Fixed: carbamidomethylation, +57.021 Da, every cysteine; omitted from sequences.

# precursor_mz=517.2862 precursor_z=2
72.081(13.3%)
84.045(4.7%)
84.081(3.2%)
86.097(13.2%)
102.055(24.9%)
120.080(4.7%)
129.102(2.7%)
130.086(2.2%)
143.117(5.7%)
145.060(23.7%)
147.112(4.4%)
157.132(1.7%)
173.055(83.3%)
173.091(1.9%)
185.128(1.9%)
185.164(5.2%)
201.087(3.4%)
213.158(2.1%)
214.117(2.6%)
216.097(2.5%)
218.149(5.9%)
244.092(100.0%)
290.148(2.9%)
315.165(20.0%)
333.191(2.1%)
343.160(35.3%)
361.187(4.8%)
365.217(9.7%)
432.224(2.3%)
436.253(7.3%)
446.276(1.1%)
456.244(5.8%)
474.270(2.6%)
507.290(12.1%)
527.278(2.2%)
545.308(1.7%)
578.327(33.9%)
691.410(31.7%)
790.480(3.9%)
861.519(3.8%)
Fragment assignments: y1 (147.112) | y2 (218.149) | y3 (365.217) | y4 (436.253) | y5 (507.290) | y6 (578.327) | y7 (691.410) | y8 (790.480) | y9 (861.519) | b1 (173.055) | b2 (244.092) | b3 (343.160) | b4 (456.244) | b5 (527.278) | y1-H2O (129.102) | y1-NH3 (130.086) | a1 (145.060) | a2 (216.097) | a3 (315.165) | int(IA-CO) (157.132) | int(IA) (185.128) | int(VI-CO) (185.164) | int(VI) (213.158) | int(AAA) (214.117) | int(AAF) (290.148) | int(AAAF) (361.187) | V immonium (72.081) | E-H2O immonium (84.045) | K-NH3 immonium (84.081) | L/I immonium (86.097) | E immonium (102.055) | F immonium (120.080)
Peptide matches:
1. (carb)-EAVIAAAFAK	very strong
Formula: C47H76N12O14 | Calculated monoisotopic mass: 1032.5604 Da | Source protein: Calcyphosin (CAPS, Q13938) | Residues: 181-190 | Neutral mass: 1032.558 Da | Order not fixed by the main ion series: none

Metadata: The sample derives from Homo sapiens. Sample conditions: material: glioblastoma cell line cells. Acquired with HCD fragmentation.